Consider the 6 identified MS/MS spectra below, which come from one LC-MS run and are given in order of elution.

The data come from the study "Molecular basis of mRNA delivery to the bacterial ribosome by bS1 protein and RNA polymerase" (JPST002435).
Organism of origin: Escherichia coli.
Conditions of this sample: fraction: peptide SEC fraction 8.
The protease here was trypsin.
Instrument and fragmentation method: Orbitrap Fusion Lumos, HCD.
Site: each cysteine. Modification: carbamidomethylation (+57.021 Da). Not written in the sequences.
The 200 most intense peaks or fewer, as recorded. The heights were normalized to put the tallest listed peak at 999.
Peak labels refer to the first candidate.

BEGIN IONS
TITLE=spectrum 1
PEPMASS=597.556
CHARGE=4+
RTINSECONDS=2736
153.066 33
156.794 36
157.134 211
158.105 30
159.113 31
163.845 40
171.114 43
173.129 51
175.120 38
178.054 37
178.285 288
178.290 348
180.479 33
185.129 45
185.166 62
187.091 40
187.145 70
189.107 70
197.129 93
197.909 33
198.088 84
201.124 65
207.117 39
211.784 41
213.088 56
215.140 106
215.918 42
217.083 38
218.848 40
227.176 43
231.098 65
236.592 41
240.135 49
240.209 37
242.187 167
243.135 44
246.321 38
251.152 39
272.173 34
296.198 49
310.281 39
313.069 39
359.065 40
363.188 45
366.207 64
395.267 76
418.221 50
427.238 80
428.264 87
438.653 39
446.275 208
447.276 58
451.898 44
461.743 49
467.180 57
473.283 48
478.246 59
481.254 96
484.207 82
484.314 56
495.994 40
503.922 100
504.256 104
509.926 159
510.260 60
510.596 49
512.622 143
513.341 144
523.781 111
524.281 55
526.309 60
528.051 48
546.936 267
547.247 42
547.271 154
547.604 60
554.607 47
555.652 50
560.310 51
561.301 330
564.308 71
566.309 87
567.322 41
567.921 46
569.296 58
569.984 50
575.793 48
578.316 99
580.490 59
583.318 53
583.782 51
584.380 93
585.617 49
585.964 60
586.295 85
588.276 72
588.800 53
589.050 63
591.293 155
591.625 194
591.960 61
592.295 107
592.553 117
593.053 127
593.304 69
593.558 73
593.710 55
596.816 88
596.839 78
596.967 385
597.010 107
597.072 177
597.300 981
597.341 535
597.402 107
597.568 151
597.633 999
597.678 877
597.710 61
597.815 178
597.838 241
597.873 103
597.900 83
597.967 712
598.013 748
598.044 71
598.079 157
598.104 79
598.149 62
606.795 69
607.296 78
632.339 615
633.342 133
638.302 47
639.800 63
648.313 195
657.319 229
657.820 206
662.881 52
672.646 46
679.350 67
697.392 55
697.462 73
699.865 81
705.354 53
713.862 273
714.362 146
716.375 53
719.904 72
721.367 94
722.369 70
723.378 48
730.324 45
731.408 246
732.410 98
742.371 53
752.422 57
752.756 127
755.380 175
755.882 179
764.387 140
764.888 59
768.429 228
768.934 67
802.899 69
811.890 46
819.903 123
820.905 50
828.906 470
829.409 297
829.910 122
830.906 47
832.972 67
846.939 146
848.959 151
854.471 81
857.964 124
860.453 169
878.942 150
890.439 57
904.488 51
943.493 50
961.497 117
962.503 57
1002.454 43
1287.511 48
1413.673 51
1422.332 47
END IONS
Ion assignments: 632.339 y6, 828.906 b15++, 561.301 y5, 829.409 b15++ isotope, 713.862 b13++, 731.408 y7, 657.319 b12++, 446.275 y4, 657.820 b12++ isotope, 648.313 b12-H2O++, 755.882 b14-H2O++ isotope, 755.380 b14-H2O++, 860.453 y8, 509.926 b14+++, 714.362 b13++ isotope, 764.387 b14++, 633.342 y6 isotope, 593.053 p-H2O++++, 819.903 b15-H2O++, 829.910 b15++ 2nd isotope, 961.497 y9, 732.410 y7 isotope, 481.254 y9++, 428.264 y4-H2O, 586.295 b16+++ isotope, 607.296 b11++ isotope, 593.558 p-H2O++++ 2nd isotope, 606.795 b11++, 593.304 p-H2O++++ isotope, 366.207 y7++, 510.260 b14+++ isotope, 585.964 b16+++, 764.888 b14++ isotope, 447.276 y4 isotope, 962.503 y9 isotope, 742.371 b7, 705.354 b13-NH3++, 943.493 y9-H2O, 510.596 b14+++ 2nd isotope, 175.120 y1
Candidate: KFAHSNGQLNDTLTEVADGTLR
Match probability: 90%
Modifications: none

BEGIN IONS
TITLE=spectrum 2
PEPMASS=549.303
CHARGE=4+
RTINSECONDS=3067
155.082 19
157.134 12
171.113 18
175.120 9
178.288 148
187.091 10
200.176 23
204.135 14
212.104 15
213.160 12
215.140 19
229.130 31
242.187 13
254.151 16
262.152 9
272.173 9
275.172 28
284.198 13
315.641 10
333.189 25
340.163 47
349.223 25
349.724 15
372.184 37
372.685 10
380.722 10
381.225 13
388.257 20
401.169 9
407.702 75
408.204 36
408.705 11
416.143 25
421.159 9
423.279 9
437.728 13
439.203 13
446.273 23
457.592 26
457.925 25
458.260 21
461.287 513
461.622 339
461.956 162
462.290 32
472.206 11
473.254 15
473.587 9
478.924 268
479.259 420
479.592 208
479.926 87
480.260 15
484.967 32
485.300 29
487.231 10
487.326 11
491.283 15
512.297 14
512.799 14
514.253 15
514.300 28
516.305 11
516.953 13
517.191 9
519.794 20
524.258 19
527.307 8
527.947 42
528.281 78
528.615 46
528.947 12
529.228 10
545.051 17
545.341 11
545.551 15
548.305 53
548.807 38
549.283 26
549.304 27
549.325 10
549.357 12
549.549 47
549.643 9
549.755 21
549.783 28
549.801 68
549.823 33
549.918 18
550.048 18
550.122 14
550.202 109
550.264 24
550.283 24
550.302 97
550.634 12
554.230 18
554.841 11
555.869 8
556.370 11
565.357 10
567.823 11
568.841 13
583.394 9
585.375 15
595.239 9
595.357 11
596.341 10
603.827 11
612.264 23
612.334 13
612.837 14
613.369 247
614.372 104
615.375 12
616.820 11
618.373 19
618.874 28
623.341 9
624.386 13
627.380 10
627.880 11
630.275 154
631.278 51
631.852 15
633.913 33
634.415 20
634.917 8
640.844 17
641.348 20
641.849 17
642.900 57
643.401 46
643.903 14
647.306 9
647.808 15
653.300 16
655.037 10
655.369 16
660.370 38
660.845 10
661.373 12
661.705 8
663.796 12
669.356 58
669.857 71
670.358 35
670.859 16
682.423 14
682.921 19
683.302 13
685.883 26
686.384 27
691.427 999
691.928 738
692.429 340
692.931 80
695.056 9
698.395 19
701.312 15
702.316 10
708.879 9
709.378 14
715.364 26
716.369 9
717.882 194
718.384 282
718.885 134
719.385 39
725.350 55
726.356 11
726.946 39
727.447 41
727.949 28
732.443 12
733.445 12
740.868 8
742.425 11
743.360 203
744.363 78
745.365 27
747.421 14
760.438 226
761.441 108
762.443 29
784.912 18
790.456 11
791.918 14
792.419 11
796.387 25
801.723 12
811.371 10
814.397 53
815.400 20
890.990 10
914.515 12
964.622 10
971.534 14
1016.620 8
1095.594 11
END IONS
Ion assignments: 479.259 y15+++ isotope, 718.384 y15++ isotope, 478.924 y15+++, 613.369 b6, 760.438 b7, 479.592 y15+++ 2nd isotope, 717.882 y15++, 718.885 y15++ 2nd isotope, 761.441 b7 isotope, 614.372 b6 isotope, 479.926 y15+++ 3rd isotope, 528.281 y16+++ isotope, 669.857 y14++ isotope, 669.356 y14++, 340.163 int. PGGQ, 528.615 y16+++ 2nd isotope, 527.947 y16+++, 719.385 y15++ 3rd isotope, 670.358 y14++ 2nd isotope, 762.443 b7 2nd isotope, 514.300 b5, 275.172 y3, 686.384 y15-CH4SO++ isotope, 549.304 p++++, 685.883 y15-CH4SO++, 641.348 y13++ isotope, 519.794 y10++, 388.257 y4, 545.051 p-NH3++++, 640.844 y13++, 641.849 y13++ 2nd isotope, 670.859 y14++ 3rd isotope, 212.104 int. PGG, 585.375 a6, 491.283 y9++, 612.837 y12++ isotope, 971.534 b10, 204.135 y2, 242.187 b2, 612.334 y12++, 284.198 int. VIA, 624.386 y6, 732.443 a7, 615.375 b6 2nd isotope, 914.515 b9, 528.947 y16+++ 3rd isotope, 595.357 b6-H2O, 487.326 y5, 742.425 b7-H2O, 1095.594 y11, 596.341 b6-NH3, 660.845 y14-NH3++, 380.722 b7++
Candidate: KLNSAVFPGGQGGPLM(ox)HVIAGK
Match probability: 99%
Modifications: oxidation on M16

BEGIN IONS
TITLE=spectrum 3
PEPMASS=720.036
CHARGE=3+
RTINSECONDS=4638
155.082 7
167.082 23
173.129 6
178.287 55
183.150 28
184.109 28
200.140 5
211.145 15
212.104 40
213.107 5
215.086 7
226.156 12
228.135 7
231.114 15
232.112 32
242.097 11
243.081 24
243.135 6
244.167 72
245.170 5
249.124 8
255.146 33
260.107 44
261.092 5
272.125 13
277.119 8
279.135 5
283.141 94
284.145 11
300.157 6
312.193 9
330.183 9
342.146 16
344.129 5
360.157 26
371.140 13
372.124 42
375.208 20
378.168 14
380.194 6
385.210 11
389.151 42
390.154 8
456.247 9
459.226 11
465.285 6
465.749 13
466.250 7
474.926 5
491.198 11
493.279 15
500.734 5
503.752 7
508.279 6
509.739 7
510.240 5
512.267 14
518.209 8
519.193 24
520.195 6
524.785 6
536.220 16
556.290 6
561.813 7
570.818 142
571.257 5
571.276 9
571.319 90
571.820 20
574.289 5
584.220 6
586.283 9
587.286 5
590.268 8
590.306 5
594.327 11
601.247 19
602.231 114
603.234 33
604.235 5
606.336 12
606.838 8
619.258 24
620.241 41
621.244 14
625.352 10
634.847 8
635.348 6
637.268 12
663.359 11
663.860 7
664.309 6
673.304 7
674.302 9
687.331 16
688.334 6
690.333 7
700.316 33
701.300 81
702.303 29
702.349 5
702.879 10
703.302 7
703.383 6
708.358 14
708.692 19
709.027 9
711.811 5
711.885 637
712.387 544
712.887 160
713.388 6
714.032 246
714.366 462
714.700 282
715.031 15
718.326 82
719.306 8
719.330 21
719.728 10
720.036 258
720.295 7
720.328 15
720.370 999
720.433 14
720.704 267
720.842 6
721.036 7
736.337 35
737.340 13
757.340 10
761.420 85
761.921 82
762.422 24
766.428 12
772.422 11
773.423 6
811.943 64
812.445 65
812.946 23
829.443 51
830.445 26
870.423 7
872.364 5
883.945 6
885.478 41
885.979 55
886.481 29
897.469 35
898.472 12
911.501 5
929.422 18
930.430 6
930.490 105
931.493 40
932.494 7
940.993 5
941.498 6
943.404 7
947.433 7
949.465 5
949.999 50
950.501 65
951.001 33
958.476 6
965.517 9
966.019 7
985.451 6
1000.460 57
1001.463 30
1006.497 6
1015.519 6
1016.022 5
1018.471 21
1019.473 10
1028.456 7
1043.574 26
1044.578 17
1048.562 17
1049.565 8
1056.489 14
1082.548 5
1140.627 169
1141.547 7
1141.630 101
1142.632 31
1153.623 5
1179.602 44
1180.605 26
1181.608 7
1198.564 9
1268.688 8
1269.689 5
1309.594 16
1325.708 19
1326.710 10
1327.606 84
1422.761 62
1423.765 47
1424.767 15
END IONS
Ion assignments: 711.885 y14++, 712.387 y14++ isotope, 714.366 p-NH3+++, 714.700 p-NH3+++ isotope, 720.036 p+++, 714.032 p-H2O+++, 1140.627 y10, 712.887 y14++ 2nd isotope, 570.818 y10++, 930.490 y8, 1141.630 y10 isotope, 283.141 int. PGGA, 571.319 y10++ isotope, 761.420 y15++, 761.921 y15++ isotope, 718.326 b6-H2O, 244.167 y2, 950.501 y18++ isotope, 812.445 y16++ isotope, 811.943 y16++, 1422.761 y14, 1000.460 b10-H2O, 885.979 y17++ isotope, 829.443 y7, 949.999 y18++, 1423.765 y14 isotope, 260.107 b2, 389.151 b3, 372.124 b3-NH3, 620.241 b5-NH3, 885.478 y17++, 931.493 y8 isotope, 212.104 int. PGG, 736.337 b6, 951.001 y18++ 2nd isotope, 232.112 a2, 1142.632 y10 2nd isotope, 1001.463 b10-H2O isotope, 886.481 y17++ 2nd isotope, 183.150 int. PI-CO, 1043.574 y9, 830.445 y7 isotope, 360.157 int. EFT-H2O, 243.081 b2-NH3, 762.422 y15++ 2nd isotope, 519.193 b4-NH3, 619.258 b5-H2O, 812.946 y16++ 2nd isotope, 719.330 b6-H2O isotope, 1018.471 b10, 571.820 y10++ 2nd isotope, 375.208 y3, 1325.708 y13, 929.422 b9-H2O, 1044.578 y9 isotope, 536.220 b4, 231.114 int. FT-H2O, 211.145 int. PI, 715.031 p-NH3+++ 2nd isotope, 1424.767 y14 2nd isotope, 493.279 int. PGGAPI, 512.267 y4, 621.244 b5-NH3 isotope, 378.168 int. EFT, 465.749 y8++, 737.340 b6 isotope, 371.140 b3-H2O, 637.268 b5, 606.336 y11++, 226.156 y2-H2O, 242.097 b2-H2O, 663.359 y13++, 284.145 int. PGGA isotope, 772.422 y6, 1326.710 y13 isotope, 702.879 y14-H2O++, 1019.473 b10 isotope, 625.352 y5, 312.193 int. PIT, 390.154 b3 isotope, 606.838 y11++ isotope, 249.124 int. FT, 1268.688 y12, 277.119 int. EF, 518.209 b4-H2O, 634.847 y12++, 947.433 b9, 932.494 y8 2nd isotope, 155.082 int. PG, 663.860 y13++ isotope, 561.813 y10-H2O++, 466.250 y8++ isotope, 713.388 y14++ 3rd isotope, 380.194 int. PGGAP, 520.195 b4-NH3 isotope, 941.498 y18-H2O++ isotope, 1015.519 y19++, 703.383 y14-H2O++ isotope, 635.348 y12++ isotope, 1006.497 b19++, 773.423 y6 isotope, 930.430 b9-H2O isotope, 1016.022 y19++ isotope, 213.107 int. PGG isotope, 245.170 y2 isotope, 261.092 int. ME, 1269.689 y12 isotope, 940.993 y18-H2O++, 949.465 b18-NH3++
Candidate: QMEFTVPGGAPITGFLHMPK
Match probability: 99%
Modifications: none

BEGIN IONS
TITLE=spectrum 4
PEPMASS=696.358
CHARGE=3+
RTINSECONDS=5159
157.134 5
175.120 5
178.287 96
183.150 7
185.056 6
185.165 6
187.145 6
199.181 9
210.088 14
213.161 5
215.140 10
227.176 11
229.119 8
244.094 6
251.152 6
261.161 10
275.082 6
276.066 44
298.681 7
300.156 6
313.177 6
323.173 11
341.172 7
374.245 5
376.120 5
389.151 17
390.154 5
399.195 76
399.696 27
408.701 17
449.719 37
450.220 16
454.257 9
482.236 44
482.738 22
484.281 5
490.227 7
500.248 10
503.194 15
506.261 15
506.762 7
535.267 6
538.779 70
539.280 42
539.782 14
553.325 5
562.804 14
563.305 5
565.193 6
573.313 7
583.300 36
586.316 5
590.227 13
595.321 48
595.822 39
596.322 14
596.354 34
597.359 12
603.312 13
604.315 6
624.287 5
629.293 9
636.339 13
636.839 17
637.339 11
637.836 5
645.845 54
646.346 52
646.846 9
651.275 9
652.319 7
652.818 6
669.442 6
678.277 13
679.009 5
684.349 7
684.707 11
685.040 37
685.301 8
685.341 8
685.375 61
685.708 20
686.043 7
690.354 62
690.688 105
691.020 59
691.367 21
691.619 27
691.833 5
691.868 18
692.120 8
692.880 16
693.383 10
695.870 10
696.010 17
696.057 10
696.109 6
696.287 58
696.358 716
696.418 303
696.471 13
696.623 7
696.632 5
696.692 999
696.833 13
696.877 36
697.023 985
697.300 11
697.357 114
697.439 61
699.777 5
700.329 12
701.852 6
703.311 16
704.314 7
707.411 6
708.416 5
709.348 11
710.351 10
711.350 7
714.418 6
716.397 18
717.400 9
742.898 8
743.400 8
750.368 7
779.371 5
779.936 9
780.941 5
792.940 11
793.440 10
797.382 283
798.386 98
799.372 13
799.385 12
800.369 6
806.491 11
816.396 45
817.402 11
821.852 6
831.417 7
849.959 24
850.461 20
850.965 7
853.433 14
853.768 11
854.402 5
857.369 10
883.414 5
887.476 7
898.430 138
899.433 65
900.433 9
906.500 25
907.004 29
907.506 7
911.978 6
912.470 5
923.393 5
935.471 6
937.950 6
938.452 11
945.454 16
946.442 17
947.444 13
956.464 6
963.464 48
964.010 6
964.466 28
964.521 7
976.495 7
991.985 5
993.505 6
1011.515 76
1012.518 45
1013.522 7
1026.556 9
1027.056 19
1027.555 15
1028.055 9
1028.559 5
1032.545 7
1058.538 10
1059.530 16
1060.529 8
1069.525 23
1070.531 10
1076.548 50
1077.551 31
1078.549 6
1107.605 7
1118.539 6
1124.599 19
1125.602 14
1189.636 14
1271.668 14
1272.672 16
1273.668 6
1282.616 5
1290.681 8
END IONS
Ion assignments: 696.358 p+++, 797.382 y7, 898.430 y8, 690.688 p-NH3+++, 798.386 y7 isotope, 1011.515 y9, 399.195 y7++, 899.433 y8 isotope, 690.354 p-H2O+++, 691.020 p-NH3+++ isotope, 1076.548 b9, 963.464 b8, 1012.518 y9 isotope, 816.396 b7, 482.236 y4-H2O, 276.066 b2, 449.719 y8++, 1077.551 b9 isotope, 907.004 y16++ isotope, 964.466 b8 isotope, 399.696 y7++ isotope, 906.500 y16++, 849.959 y15++, 850.461 y15++ isotope, 1124.599 y10, 636.839 y11++ isotope, 389.151 b3, 946.442 b8-NH3, 450.220 y8++ isotope, 945.454 b8-H2O, 1272.672 b11-H2O, 692.880 y12++, 1059.530 b9-NH3, 703.311 b6, 503.194 b4, 506.261 y9++, 562.804 y10++, 1125.602 y10 isotope, 1189.636 b10, 1271.668 y11, 636.339 y11++, 947.444 b8-NH3 isotope, 799.372 b7-NH3, 590.227 b5, 799.385 y7 2nd isotope, 700.329 y6, 227.176 int. IL, 817.402 b7 isotope, 637.339 y11++ 2nd isotope, 792.940 y14++, 693.383 y12++ isotope, 261.161 int. LF, 1058.538 b9-H2O, 215.140 int. LT, 793.440 y14++ isotope, 500.248 y4, 629.293 y5, 900.433 y8 2nd isotope, 199.181 int. IL-CO, 651.275 int. PAESHE, 229.119 int. DL, 1060.529 b9-NH3 isotope, 685.301 b6-H2O, 1290.681 b11, 850.965 y15++ 2nd isotope, 907.506 y16++ 2nd isotope, 704.314 b6 isotope, 1013.522 y9 2nd isotope, 506.762 y9++ isotope, 187.145 int. LT-CO, 1078.549 b9 2nd isotope, 800.369 b7-NH3 isotope, 935.471 a8, 964.010 y17++, 993.505 y9-H2O, 1273.668 b11-H2O isotope, 779.371 y7-H2O, 637.836 y11++ 3rd isotope, 563.305 y10++ isotope, 374.245 int. ILF, 390.154 b3 isotope
Candidate: CDLNSILFLLTPAESHEK
Match probability: 99%
Modifications: only the fixed ones

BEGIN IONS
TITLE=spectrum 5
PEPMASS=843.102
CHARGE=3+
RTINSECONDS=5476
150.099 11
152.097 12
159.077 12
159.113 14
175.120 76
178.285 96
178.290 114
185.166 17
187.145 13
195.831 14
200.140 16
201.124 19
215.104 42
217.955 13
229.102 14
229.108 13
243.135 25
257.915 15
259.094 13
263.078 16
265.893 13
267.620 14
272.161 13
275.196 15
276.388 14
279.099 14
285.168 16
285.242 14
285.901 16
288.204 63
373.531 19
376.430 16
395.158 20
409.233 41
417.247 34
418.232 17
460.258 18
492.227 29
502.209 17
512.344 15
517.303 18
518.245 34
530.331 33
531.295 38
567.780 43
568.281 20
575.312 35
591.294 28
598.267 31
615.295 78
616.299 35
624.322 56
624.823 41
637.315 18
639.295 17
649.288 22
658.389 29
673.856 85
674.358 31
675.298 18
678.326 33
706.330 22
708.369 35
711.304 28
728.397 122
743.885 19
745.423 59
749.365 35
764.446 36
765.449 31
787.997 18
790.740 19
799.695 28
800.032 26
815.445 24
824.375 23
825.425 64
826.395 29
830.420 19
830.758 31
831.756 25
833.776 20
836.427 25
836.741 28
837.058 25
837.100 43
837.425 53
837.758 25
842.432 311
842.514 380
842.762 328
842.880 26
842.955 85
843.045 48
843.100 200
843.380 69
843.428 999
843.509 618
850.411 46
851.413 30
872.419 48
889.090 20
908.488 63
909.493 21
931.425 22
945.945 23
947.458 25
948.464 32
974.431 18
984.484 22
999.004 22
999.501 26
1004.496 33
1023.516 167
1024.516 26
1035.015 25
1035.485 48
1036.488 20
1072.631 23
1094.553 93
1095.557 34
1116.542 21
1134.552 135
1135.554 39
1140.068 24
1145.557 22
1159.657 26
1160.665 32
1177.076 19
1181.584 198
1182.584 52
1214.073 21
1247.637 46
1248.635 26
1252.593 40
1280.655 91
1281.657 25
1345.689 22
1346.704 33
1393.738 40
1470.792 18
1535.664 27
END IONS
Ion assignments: 843.100 p+++, 1181.584 y10, 1023.516 y8, 1134.552 b10, 728.397 y6-NH3, 1094.553 y9, 1280.655 y11, 175.120 y1, 908.488 y7, 288.204 y2, 745.423 y6, 1182.584 y10 isotope, 1035.485 b9, 872.419 b8, 1247.637 b11, 837.100 p-H2O+++, 1393.738 y12, 1135.554 b10 isotope, 531.295 b5, 417.247 y3, 1095.557 y9 isotope, 1346.704 b12, 530.331 y4, 658.389 y5, 591.294 y10++, 1024.516 y8 isotope, 1248.635 b11 isotope, 999.501 y17++ isotope, 1281.657 y11 isotope, 243.135 int. IE, 999.004 y17++, 909.493 y7 isotope, 1116.542 b10-H2O, 1036.488 b9 isotope, 460.258 b4, 279.099 int. DY, 159.077 int. SA
Candidate: QAFIAPEDYVIVSADYSQIELR
Match probability: 98%
Modifications: none

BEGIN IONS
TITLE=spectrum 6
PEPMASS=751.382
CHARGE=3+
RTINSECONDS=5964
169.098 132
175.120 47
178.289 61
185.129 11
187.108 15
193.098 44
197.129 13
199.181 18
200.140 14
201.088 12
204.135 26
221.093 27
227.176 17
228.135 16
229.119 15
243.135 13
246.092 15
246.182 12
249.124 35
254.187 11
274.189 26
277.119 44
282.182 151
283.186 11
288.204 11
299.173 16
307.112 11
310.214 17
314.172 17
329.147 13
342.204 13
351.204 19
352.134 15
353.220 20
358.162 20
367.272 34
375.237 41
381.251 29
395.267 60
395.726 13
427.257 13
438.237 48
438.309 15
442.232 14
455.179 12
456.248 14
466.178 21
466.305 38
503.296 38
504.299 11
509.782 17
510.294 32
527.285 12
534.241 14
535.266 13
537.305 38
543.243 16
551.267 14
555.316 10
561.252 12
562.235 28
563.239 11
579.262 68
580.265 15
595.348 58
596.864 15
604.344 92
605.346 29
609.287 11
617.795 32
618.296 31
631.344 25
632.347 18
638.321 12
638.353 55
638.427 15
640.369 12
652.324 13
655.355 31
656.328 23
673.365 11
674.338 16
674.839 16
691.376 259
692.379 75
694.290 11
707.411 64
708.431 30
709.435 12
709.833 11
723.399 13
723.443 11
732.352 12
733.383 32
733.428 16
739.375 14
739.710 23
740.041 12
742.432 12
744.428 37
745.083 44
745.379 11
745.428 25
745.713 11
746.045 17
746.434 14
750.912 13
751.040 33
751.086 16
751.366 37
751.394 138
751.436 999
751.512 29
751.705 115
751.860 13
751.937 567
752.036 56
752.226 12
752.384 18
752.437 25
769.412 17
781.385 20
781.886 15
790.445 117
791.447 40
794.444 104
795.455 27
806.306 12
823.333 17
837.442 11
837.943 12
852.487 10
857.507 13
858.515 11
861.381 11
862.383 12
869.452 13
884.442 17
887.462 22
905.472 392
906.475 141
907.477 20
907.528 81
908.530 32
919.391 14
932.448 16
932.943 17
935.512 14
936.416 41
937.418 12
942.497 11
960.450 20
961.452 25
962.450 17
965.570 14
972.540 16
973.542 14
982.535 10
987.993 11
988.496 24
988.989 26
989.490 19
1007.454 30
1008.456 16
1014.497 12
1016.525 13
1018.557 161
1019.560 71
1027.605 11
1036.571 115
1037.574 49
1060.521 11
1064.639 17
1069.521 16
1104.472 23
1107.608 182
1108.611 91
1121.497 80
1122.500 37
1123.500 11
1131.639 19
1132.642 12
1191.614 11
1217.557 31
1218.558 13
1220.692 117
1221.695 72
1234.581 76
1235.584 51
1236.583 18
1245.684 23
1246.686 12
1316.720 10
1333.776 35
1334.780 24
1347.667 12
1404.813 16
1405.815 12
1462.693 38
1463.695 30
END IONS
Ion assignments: 905.472 y8, 691.376 y6, 1018.557 y9, 906.475 y8 isotope, 169.098 int. VS-H2O, 790.445 y7, 604.344 y5, 1121.497 b10, 1234.581 b11, 692.379 y6 isotope, 1019.560 y9 isotope, 579.262 b5, 1235.584 b11 isotope, 175.120 y1, 193.098 a2, 375.237 y3, 936.416 b8, 791.447 y7 isotope, 1462.693 b13, 503.296 y4, 1122.500 b10 isotope, 1217.557 b11-NH3, 1007.454 b9, 1463.695 b13 isotope, 605.346 y5 isotope, 562.235 b5-NH3, 221.093 b2, 274.189 y2, 1104.472 b10-NH3, 1245.684 y11, 887.462 y8-H2O, 466.178 b4, 907.477 y8 2nd isotope, 358.162 int. IDE, 1131.639 y10, 1236.583 b11 2nd isotope, 199.181 int. LL-CO, 823.333 b7, 227.176 int. LL, 746.045 p-H2O+++ 2nd isotope, 314.172 int. ELA, 509.782 y9++, 228.135 int. NI, 1008.456 b9 isotope, 299.173 int. LAN, 187.108 int. VS, 352.134 b3, 229.119 int. ID, 580.265 b5 isotope, 246.092 int. MN, 919.391 b8-NH3, 456.248 int. NLLD, 200.140 int. NI-CO, 551.267 a5, 342.204 int. LLD, 1218.558 b11-NH3 isotope, 395.726 y7++, 1016.525 y18++, 243.135 int. EL, 561.252 b5-H2O, 1246.686 y11 isotope, 937.418 b8 isotope, 806.306 b7-NH3, 1132.642 y10 isotope, 837.943 y15++ isotope, 1347.667 b12, 745.713 p-H2O+++ isotope, 694.290 b6, 1123.500 b10 2nd isotope, 563.239 b5-NH3 isotope, 745.379 p-H2O+++, 504.299 y4 isotope, 942.497 y17-NH3++, 185.129 int. LA, 837.442 y15++, 673.365 y6-H2O, 1316.720 y12
Candidate: GYMNIDELANLLDVSTQTVR
Match probability: 99%
Modifications: none